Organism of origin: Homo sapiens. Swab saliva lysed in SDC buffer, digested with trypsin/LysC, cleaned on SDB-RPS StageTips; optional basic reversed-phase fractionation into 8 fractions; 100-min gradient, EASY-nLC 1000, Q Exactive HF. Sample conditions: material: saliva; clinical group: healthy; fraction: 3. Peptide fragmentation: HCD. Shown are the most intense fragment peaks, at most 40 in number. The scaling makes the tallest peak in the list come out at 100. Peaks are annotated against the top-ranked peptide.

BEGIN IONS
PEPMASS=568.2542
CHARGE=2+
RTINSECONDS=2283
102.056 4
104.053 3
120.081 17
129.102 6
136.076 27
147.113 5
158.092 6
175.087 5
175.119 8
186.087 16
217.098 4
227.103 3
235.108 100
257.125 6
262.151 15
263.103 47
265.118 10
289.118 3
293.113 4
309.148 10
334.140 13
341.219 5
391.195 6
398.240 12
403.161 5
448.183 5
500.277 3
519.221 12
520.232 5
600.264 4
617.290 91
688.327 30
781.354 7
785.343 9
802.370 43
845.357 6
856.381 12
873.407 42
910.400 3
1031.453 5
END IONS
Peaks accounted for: 235.108 [a2]; 617.290 [y5]; 263.103 [b2]; 802.370 [y7]; 873.407 [y8]; 688.327 [y6]; 120.081 [immonium F]; 186.087 [internal AN]; 262.151 [y2]; 334.140 [b3]; 856.381 [y8-NH3]; 519.221 [b5]; 309.148 [y5^2+]; 785.343 [y7-NH3]; 175.119 [y1]; 158.092 [y1-NH3]; 391.195 [y3]; 257.125 [internal ANA]; 520.232 [y4]; 448.183 [b4]; 102.056 [immonium E]; 600.264 [y5-NH3]; 227.103 [internal PE]
Suggested sequence: DFANAPEESR
Match confidence: almost certain, 99%
Competing matches: none
Modified residues: none; Elemental formula: C47H70N14O19; Monoisotopic mass: 1134.4942 Da; Backbone bonds with an ion: 8 of 9; Measured neutral mass: 1134.494 Da; Stretches of unproven order: D1-F2